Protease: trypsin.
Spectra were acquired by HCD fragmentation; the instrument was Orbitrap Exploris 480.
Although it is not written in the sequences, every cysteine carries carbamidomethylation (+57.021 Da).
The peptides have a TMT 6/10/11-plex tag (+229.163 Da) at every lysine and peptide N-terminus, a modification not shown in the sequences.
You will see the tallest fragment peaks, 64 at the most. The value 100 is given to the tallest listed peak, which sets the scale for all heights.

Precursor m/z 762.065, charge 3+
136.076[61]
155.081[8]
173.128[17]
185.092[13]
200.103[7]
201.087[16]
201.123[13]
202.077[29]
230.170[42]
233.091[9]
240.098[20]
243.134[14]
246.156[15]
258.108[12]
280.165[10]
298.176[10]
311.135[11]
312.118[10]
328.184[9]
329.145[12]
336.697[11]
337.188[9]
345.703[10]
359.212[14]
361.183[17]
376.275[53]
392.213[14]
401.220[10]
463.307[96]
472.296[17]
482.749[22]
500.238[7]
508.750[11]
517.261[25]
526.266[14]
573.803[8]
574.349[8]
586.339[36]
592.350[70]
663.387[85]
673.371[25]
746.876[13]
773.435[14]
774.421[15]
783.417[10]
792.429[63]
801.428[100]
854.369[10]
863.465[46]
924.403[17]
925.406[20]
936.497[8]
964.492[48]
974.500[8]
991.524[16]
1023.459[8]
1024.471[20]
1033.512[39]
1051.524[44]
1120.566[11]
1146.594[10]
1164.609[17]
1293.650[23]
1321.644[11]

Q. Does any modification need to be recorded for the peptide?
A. The answer is no.

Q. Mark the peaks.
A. 376.275 = y1 +K | 463.307 = y2 +S | 592.350 = y3 +E | 663.387 = y4 +A | 792.429 = y5 +E | 863.465 = y6 +A | 991.524 = y7 +Q | 1120.566 = y8 +E | 359.212 = b1 +E | 472.296 = b2 +I | 586.339 = b3 +N | 673.371 = b4 +S | 801.428 = b5 +Q | 964.492 = b6 +Y | 1051.524 = b7 +S | 1164.609 = b8 +L | 1293.650 = b9 +E | 774.421 = y5-H2O | 974.500 = y7-NH3 | 783.417 = b5-H2O | 1033.512 = b7-H2O | 1146.594 = b8-H2O | 773.435 = a5 | 936.497 = a6 | 173.128 = int SL-CO | 200.103 = int QA | 201.087 = int AE | 201.123 = int SL | 240.098 = int EQ-H2O | 243.134 = int LE | 258.108 = int EQ | 311.135 = int EQA-H2O | 329.145 = int EQA | 136.076 = immonium Y | 230.170 = tag ion

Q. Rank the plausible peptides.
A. EINSQYSLEQAEAESK
Assignment confidence: firm

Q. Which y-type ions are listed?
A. y1, y2, y3, y4, y5, y6, y7 and y8.

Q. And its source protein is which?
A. Lipopolysaccharide export system ATP-binding protein LptB (lptB, A0A411DJI5, Chryseobacterium indologenes), residues 321 to 336.